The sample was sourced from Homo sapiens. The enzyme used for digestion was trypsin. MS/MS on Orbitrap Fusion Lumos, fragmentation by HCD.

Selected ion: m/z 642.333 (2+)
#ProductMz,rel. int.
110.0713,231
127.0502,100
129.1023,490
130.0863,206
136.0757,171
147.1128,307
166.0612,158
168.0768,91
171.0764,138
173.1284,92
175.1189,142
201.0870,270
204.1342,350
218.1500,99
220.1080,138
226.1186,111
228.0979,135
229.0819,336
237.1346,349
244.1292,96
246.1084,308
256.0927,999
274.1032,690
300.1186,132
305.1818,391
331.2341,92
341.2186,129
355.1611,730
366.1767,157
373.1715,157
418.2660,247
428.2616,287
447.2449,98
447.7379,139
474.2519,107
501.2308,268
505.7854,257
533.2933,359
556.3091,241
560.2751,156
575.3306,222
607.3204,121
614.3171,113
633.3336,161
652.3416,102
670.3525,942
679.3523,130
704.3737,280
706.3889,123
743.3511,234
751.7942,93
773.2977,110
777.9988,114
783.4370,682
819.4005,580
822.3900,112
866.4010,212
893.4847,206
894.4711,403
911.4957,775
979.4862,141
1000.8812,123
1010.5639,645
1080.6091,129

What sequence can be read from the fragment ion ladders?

With m/z 642.333 and charge 2+, the precursor has a neutral mass of 1282.651 Da.

Start at 19.018 (water plus a proton) and follow the y series from the C-terminus:
y1 147.1128: +128.0950 = K
y2 204.1342: +57.0214 = G
y3 305.1818: +101.0476 = T
y4 418.2660: +113.0842 = L/I
y5 533.2933: +115.0273 = D
y6 670.3525: +137.0592 = H
y7 783.4370: +113.0845 = L/I
y8 911.4957: +128.0587 = Q
y9 1010.5639: +99.0682 = V
Subtract the last y ion from the whole peptide (MH+): 273.09 = possibly C(+57.02) + L/I, or S + W

b ladder, starting at 1.007 for a proton, read from the N-terminus:
b2 274.1032: +273.0959 = possibly C(+57.02) + L/I, or S + W
b3 373.1715: +99.0683 = V
b4 501.2308: +128.0593 = Q
b5 614.3171: +113.0863 = L/I
b7 866.4010: +252.0839 = possibly D + H
b8 979.4862: +113.0852 = L/I
Going from the last b ion to the whole peptide (MH+ minus water): 286.16 = unidentified residues

That gives <gap 273.0959>VQLHDLTGK; these steps do not settle the rest. Read L as L or I.

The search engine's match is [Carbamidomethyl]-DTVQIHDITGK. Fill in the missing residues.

273.0959: [Carbamidomethyl]-DT, 273.096 by calculation
Calculated mass 1282.652 Da; observed 1282.651 Da.

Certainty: 85%
Peak annotations:
| m/z | ion |
|---|---|
| 256.0927 | b2-H2O |
| 670.3525 | y6 |
| 911.4957 | y8 |
| 355.1611 | b3-H2O |
| 274.1032 | b2 |
| 783.4370 | y7 |
| 1010.5639 | y9 |
| 129.1023 | y1-H2O |
| 894.4711 | y8-NH3 |
| 305.1818 | y3 |
| 533.2933 | y5 |
| 204.1342 | y2 |
| 246.1084 | a2 |
| 147.1128 | y1 |
| 501.2308 | b4 |
| 505.7854 | y9²⁺ |
| 418.2660 | y4 |
| 556.3091 | y10²⁺ |
| 110.0713 | imm. H |
| 866.4010 | b7 |
| 130.0863 | y1-NH3 |
| 893.4847 | y8-H2O |
| 633.3336 | p-H2O²⁺ |
| 366.1767 | int(IHD) |
| 373.1715 | b3 |
| 560.2751 | b10-H2O²⁺ |
| 979.4862 | b8 |
| 447.7379 | y8-NH3²⁺ |
| 341.2186 | int(VQI) |
| 614.3171 | b5 |
| 652.3416 | y6-H2O |
| 447.2449 | y8-H2O²⁺ |